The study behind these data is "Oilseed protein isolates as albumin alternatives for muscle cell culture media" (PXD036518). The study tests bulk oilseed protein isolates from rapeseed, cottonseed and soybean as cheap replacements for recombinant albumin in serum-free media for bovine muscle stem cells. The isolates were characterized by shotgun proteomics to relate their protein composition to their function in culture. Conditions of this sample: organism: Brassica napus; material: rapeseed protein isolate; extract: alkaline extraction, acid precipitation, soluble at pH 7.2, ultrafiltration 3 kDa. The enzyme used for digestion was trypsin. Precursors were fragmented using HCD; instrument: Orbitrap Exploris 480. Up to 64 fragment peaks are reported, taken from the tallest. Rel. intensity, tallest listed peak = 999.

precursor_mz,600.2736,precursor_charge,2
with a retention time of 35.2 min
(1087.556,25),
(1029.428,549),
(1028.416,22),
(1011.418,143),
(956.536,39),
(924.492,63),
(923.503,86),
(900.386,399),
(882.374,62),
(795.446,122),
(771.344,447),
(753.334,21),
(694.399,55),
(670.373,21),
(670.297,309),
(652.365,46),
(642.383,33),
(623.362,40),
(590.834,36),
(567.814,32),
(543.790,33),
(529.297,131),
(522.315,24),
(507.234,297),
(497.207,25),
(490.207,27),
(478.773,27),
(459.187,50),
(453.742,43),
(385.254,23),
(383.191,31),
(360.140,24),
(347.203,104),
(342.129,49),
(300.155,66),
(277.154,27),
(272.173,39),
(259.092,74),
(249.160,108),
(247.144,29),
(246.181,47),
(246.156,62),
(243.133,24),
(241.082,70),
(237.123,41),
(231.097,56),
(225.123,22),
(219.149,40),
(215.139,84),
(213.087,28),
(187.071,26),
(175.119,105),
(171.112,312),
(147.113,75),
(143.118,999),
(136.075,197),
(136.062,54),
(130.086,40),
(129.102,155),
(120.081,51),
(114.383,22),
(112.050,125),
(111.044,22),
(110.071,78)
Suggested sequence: GIEETYC(cam)TAR [almost certain]
Molecular formula: C49H78N14O19S
Mass error: +3.2 ppm
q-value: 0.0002
Observed mass: 1198.533 Da
Marked peaks:
(1087.556,25) "n/a",
(1029.428,549) "y8",
(1028.416,22) "n/a",
(1011.418,143) "y8-H2O",
(956.536,39) "n/a",
(924.492,63) "n/a",
(923.503,86) "n/a",
(900.386,399) "y7",
(882.374,62) "y7-H2O",
(795.446,122) "n/a",
(771.344,447) "y6",
(753.334,21) "y6-H2O",
(694.399,55) "n/a",
(670.373,21) "n/a",
(670.297,309) "y5",
(652.365,46) "n/a",
(642.383,33) "n/a",
(623.362,40) "n/a",
(590.834,36) "n/a",
(567.814,32) "n/a",
(543.790,33) "n/a",
(529.297,131) "n/a",
(522.315,24) "n/a",
(507.234,297) "y4",
(497.207,25) "n/a",
(490.207,27) "y4-NH3",
(478.773,27) "n/a",
(459.187,50) "n/a",
(453.742,43) "n/a",
(385.254,23) "n/a",
(383.191,31) "n/a",
(360.140,24) "int. EET",
(347.203,104) "y3",
(342.129,49) "int. EET-H2O",
(300.155,66) "b3",
(277.154,27) "n/a",
(272.173,39) "n/a",
(259.092,74) "int. EE",
(249.160,108) "n/a",
(247.144,29) "n/a",
(246.181,47) "n/a",
(246.156,62) "y2",
(243.133,24) "int. IE",
(241.082,70) "int. EE-H2O",
(237.123,41) "n/a",
(231.097,56) "int. ET",
(225.123,22) "int. IE-H2O",
(219.149,40) "n/a",
(215.139,84) "int. IE-CO",
(213.087,28) "int. ET-H2O",
(187.071,26) "n/a",
(175.119,105) "y1",
(171.112,312) "b2",
(147.113,75) "n/a",
(143.118,999) "a2",
(136.075,197) "imm Y",
(136.062,54) "n/a",
(130.086,40) "n/a",
(129.102,155) "n/a",
(120.081,51) "n/a",
(114.383,22) "n/a",
(112.050,125) "n/a",
(111.044,22) "n/a",
(110.071,78) "n/a"